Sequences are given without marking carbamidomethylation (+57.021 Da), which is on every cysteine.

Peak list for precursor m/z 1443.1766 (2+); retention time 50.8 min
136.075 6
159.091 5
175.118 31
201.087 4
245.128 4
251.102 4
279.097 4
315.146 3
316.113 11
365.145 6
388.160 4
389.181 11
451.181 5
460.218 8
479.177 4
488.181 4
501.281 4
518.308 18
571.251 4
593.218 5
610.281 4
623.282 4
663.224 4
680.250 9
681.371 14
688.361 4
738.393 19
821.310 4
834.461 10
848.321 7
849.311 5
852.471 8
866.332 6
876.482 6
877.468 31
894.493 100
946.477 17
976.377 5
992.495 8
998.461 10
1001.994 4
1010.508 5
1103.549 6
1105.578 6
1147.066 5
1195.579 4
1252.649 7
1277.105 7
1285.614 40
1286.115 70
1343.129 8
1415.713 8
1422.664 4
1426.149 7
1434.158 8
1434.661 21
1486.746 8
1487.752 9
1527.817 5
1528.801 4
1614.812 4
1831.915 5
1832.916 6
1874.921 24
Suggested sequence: AEDYNSWQPYQAYFLDGRYPFVR
ID confidence: 90%
Elemental formula: C136H181N33O38
Calculated mass: 2884.3245 Da
Precursor mass error: +4.9 ppm
Bond coverage: 11 of 22
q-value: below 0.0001
Neutral mass: 2884.339 Da
Order taken from the database: A1-E2, P9-D16, G17-R18, P20-V22
Interpreted peaks:
m/z 136.075: Y immonium
m/z 159.091: W immonium
m/z 175.118: y1
m/z 201.087: b2
m/z 245.128: int. PF
m/z 251.102: int. DY-CO
m/z 279.097: int. DY
m/z 315.146: int. WQ
m/z 316.113: b3
m/z 365.145: int. YNS
m/z 388.160: int. NSW
m/z 389.181: int. QPY
m/z 451.181: a4
m/z 460.218: int. PYQA
m/z 479.177: b4
m/z 501.281: y4-NH3
m/z 518.308: y4
m/z 593.218: b5
m/z 623.282: int. PYQAY
m/z 663.224: b6-NH3
m/z 680.250: b6
m/z 681.371: y5
m/z 848.321: b7-H2O
m/z 849.311: b7-NH3
m/z 866.332: b7
m/z 877.468: y7-NH3
m/z 894.493: y7
m/z 946.477: y15++
m/z 976.377: b8-H2O
m/z 992.495: y8-NH3
m/z 1001.994: y16-NH3++
m/z 1010.508: y16++
m/z 1103.549: y17++
m/z 1105.578: y9-NH3
m/z 1147.066: y18++
m/z 1195.579: y19-NH3++
m/z 1252.649: y10-NH3
m/z 1277.105: y20-NH3++
m/z 1285.614: y20++
m/z 1286.115: y20++ 13C
m/z 1343.129: y21++
m/z 1415.713: y11-NH3
m/z 1434.158: prec-H2O++
m/z 1434.661: prec-NH3++
m/z 1486.746: y12-NH3
m/z 1487.752: y12-NH3 13C
m/z 1614.812: y13-NH3
m/z 1874.921: y15-NH3

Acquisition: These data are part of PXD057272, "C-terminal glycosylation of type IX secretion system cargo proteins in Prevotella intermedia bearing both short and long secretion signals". The sample under study is from Prevotella intermedia ATCC 25611 = DSM 20706. Recorded for this sample: strain: ATCC 25611; medium: brain-heart infusion and tryptic soy broth with hemin, vitamin K and cysteine; time: 24 h growth. Protease for the digest: trypsin. Mass spectrometer: Orbitrap Fusion Lumos.